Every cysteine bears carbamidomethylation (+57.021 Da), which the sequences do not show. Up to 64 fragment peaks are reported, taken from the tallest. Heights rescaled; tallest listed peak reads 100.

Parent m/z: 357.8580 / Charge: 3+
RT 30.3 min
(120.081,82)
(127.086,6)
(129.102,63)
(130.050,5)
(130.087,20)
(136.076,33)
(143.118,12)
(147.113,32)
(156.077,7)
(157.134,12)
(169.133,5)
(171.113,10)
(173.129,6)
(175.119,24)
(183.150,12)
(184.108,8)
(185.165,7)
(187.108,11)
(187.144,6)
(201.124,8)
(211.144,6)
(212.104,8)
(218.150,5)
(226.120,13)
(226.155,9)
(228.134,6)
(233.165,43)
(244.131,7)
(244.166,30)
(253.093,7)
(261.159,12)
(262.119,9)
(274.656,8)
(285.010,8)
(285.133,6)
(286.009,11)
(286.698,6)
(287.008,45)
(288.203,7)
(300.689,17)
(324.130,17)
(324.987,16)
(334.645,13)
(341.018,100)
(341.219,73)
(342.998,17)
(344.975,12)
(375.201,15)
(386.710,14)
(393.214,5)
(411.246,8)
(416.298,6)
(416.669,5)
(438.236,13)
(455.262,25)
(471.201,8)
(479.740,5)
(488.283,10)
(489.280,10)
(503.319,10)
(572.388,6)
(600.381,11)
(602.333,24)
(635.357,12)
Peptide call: LADHFIGGNK
Estimated confidence: 99%
Intensity explained: 30% | Bonds covered: 7 of 9 | Precursor neutral mass: 1070.552 Da
Fragment matches:
(120.081,82) imm F
(127.086,6) unassigned
(129.102,63) y1-H2O
(130.050,5) unassigned
(130.087,20) y1-NH3
(136.076,33) unassigned
(143.118,12) unassigned
(147.113,32) y1
(156.077,7) unassigned
(157.134,12) a2
(169.133,5) unassigned
(171.113,10) unassigned
(173.129,6) unassigned
(175.119,24) unassigned
(183.150,12) unassigned
(184.108,8) unassigned
(185.165,7) unassigned
(187.108,11) unassigned
(187.144,6) unassigned
(201.124,8) unassigned
(211.144,6) unassigned
(212.104,8) unassigned
(218.150,5) unassigned
(226.120,13) unassigned
(226.155,9) unassigned
(228.134,6) internal IGG
(233.165,43) unassigned
(244.131,7) y2-NH3
(244.166,30) unassigned
(253.093,7) unassigned
(261.159,12) y2
(262.119,9) unassigned
(274.656,8) unassigned
(285.010,8) unassigned
(285.133,6) unassigned
(286.009,11) unassigned
(286.698,6) unassigned
(287.008,45) unassigned
(288.203,7) unassigned
(300.689,17) unassigned
(324.130,17) internal ADH
(324.987,16) unassigned
(334.645,13) unassigned
(341.018,100) unassigned
(341.219,73) unassigned
(342.998,17) unassigned
(344.975,12) unassigned
(375.201,15) y4
(386.710,14) y7++
(393.214,5) unassigned
(411.246,8) unassigned
(416.298,6) unassigned
(416.669,5) unassigned
(438.236,13) unassigned
(455.262,25) unassigned
(471.201,8) internal ADHF
(479.740,5) y9++
(488.283,10) y5
(489.280,10) unassigned
(503.319,10) unassigned
(572.388,6) unassigned
(600.381,11) unassigned
(602.333,24) unassigned
(635.357,12) y6

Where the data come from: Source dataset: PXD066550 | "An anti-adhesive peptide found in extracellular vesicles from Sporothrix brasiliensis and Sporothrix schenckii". The sample analysed here came from Sporothrix sp. Peptides were generated by digestion with trypsin. Spectra were acquired by HCD fragmentation; the instrument was Orbitrap Exploris 480.